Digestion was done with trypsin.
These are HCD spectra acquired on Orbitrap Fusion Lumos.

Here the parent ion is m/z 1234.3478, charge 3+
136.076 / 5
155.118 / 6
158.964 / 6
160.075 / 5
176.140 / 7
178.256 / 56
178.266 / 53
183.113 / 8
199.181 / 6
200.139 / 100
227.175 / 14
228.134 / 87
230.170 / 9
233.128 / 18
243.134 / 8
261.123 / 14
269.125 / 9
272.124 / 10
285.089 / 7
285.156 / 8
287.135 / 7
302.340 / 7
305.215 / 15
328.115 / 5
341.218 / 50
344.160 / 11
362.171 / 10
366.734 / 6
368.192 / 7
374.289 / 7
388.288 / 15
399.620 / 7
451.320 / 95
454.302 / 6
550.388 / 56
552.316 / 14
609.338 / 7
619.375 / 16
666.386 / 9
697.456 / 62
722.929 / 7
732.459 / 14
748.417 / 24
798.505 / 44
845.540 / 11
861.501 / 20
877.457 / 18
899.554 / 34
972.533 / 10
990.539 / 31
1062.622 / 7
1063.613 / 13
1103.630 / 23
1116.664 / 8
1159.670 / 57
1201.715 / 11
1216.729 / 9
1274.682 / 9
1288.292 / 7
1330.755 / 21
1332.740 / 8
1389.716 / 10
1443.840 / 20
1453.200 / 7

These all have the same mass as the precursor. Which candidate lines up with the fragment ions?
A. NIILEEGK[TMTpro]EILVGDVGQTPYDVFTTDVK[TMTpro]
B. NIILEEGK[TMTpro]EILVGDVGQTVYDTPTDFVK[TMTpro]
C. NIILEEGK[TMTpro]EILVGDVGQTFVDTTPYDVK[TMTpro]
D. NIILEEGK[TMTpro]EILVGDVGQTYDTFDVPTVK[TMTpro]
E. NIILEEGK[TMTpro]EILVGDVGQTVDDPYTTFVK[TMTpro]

Best fit: E
Count the b and y ions that match: 8 for A, 10 for B, 8 for C, 8 for D and 14 for E.

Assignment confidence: 0.99
Assigned peaks: 451.320 y1, 550.388 y2, 697.456 y3, 798.505 y4, 899.554 y5, 1062.622 y6, 1159.670 y7, 1389.716 y9, 228.134 b2, 341.218 b3, 454.302 b4, 1201.715 b8, 1330.755 b9, 1443.840 b10, 200.139 a2, 199.181 int(II-CO), 227.175 int(II), 233.128 int(PY-CO), 243.134 int(LE), 261.123 int(PY), 269.125 int(GQT-H2O), 272.124 int(VGD), 285.156 int(VGQ), 287.135 int(GQT), 328.115 int(DDP), 344.160 int(PYT-H2O), 362.171 int(PYT), 619.375 int(EGK[TMTpro]), 732.459 int(GK[TMTpro]EI), 748.417 int(EEGK[TMTpro]), 136.076 imm(Y), 305.215 cleaved tag